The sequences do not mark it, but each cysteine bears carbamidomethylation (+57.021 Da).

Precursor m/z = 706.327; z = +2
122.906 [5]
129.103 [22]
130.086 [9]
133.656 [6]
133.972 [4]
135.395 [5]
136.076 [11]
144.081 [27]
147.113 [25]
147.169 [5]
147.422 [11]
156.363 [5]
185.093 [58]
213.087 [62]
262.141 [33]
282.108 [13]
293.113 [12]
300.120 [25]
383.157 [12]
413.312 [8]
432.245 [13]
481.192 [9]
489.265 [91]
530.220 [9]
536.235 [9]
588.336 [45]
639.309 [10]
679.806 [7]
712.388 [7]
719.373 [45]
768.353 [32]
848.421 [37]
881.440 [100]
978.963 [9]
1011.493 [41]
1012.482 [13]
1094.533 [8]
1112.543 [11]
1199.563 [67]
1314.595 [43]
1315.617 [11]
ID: PDSTYEMVGGLDK
Probability: 99%
Other candidates: nothing close
Modifications: none | Elemental formula: C60H94N14O23S | Share of listed intensity explained: 71% | Bonds covered: 11 of 12 | Termini: one end was not made by the enzyme | Stretches of unproven order: G10-L11
Peaks accounted for:
122.906 [5] "unknown"
129.103 [22] "y1-H2O"
130.086 [9] "y1-NH3"
133.656 [6] "unknown"
133.972 [4] "unknown"
135.395 [5] "unknown"
136.076 [11] "imm Y"
144.081 [27] "unknown"
147.113 [25] "y1"
147.169 [5] "unknown"
147.422 [11] "unknown"
156.363 [5] "unknown"
185.093 [58] "a2"
213.087 [62] "b2"
262.141 [33] "y2"
282.108 [13] "b3-H2O"
293.113 [12] "int. YE"
300.120 [25] "b3"
383.157 [12] "b4-H2O"
413.312 [8] "unknown"
432.245 [13] "y4"
481.192 [9] "int. STYE"
489.265 [91] "y5"
530.220 [9] "unknown"
536.235 [9] "unknown"
588.336 [45] "y6"
639.309 [10] "unknown"
679.806 [7] "unknown"
712.388 [7] "unknown"
719.373 [45] "y7"
768.353 [32] "unknown"
848.421 [37] "y8"
881.440 [100] "unknown"
978.963 [9] "unknown"
1011.493 [41] "y9"
1012.482 [13] "unknown"
1094.533 [8] "y10-H2O"
1112.543 [11] "y10"
1199.563 [67] "y11"
1314.595 [43] "y12"
1315.617 [11] "unknown"

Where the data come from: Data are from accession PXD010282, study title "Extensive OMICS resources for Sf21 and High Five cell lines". The study's record names Spodoptera frugiperda and Trichoplusia ni. The sample: strain: High Five; material: cells; extract: tryptic peptides, high pH reversed-phase prefractionated; method: MaxQuant Andromeda peak list, HCD FTMS. Proteolysis was carried out with trypsin. The software merged each recognised isotope cluster into one peak at charge 1.